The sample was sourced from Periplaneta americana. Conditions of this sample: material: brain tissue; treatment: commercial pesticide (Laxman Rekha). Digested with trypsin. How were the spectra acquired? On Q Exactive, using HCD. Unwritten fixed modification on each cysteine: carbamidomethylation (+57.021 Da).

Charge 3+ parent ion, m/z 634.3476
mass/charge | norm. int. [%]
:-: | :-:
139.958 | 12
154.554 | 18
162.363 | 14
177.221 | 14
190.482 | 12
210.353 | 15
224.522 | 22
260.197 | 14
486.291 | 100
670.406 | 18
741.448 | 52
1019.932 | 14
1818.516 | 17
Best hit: LSDFENELLVAAIPELK
Reliability: probable
Formula: C87H141N19O28
Share of listed intensity explained: 57%
Peak labels:
y2 260.20
y4 486.29
y6 670.41
y7 741.45